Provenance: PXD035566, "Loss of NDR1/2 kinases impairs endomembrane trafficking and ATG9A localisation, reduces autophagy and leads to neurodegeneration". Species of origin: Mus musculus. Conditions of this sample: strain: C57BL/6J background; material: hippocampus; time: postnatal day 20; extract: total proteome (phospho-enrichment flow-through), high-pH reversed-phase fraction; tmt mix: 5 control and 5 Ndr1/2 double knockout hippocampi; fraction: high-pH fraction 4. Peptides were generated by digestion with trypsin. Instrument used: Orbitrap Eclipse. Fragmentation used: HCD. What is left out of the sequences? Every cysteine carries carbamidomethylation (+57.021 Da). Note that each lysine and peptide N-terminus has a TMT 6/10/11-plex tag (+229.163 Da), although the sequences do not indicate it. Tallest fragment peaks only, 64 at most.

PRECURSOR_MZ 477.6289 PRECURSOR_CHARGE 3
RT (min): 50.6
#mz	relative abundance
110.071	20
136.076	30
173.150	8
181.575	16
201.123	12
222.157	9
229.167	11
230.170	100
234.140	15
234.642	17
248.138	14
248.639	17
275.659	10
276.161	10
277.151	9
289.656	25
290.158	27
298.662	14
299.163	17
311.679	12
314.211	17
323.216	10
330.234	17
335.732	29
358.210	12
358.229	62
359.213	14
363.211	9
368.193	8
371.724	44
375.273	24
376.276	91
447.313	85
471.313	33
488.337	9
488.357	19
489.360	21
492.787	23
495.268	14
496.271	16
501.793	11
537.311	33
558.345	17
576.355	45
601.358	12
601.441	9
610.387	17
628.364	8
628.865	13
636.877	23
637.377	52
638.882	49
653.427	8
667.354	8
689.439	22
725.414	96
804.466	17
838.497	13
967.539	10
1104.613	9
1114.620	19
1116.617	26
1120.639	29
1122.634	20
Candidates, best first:
1) QLRDLEAK, 99%
Monoisotopic mass: 1429.8659 Da
Precursor error: -0.7 ppm
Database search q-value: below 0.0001
Protein match: Unconventional myosin-XVIIIa (Myo18a, Q9JMH9)
Organism: Mus musculus
Precursor neutral mass: 1429.865 Da
Order not shown by the fragments: none
Interpreted peaks: whole tag (230.170) | b4-17 (725.414) | y1 (376.276) | y2 (447.313) | b1 (358.229) | y3 (576.355) | b4^2+ (371.724) | b2 (471.313) | b6^2+ (492.787) | y4 (689.439) | b3-17 (610.387) | y5 (804.466) | y3-18 (558.345) | a1 (330.234) | b3^2+ (314.211) | b5-17 (838.497) | b6-17 (967.539) | b4-17^2+ (363.211)